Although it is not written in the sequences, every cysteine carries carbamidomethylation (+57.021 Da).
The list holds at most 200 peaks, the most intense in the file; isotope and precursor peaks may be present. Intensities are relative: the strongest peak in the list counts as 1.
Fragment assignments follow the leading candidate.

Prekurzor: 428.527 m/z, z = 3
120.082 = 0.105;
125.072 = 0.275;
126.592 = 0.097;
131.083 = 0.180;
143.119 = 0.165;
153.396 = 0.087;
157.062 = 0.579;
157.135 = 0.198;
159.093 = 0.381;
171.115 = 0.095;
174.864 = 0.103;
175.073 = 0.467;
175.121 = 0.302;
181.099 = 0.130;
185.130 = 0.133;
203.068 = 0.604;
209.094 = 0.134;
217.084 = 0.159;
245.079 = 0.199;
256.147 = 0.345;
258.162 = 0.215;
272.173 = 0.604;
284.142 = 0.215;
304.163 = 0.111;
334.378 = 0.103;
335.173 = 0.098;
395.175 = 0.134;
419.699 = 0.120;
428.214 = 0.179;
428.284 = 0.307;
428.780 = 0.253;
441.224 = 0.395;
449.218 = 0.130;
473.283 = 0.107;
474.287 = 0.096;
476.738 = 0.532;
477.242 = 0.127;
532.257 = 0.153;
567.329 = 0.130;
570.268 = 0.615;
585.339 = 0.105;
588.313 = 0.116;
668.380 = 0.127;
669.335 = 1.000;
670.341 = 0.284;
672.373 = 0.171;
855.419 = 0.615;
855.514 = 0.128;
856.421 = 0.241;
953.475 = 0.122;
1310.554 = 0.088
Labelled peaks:
669.335 y5
570.268 y4
855.419 y6
203.068 b2
476.738 y7(2+)
175.073 a2
441.224 y3
159.093 imm(W)
256.147 int PW-28
175.121 y1
670.341 y5 isotope
856.421 y6 isotope
284.142 int PW
245.079 int DE
217.084 int DE-28
532.257 y8-18(2+)
477.242 y7(2+) isotope
419.699 y6-17(2+)
304.163 y2
335.173 y5(2+)
Interpretation: SDEPWVEHER
Confidence: 99%
Modifications: none; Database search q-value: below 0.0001; Residues the ladder does not order: S1-D2

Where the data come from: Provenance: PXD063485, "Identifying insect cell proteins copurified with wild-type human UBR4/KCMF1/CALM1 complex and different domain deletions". Species sampled: Trichoplusia ni. Experimental condition: strain: High Five cells; material: purified recombinant human UBR4/KCMF1/CALM1 complex with copurified insect proteins; extract: HisTrap affinity and size-exclusion purification. The proteins had been digested by trypsin. How were the spectra acquired? On Orbitrap Exploris 480, using HCD.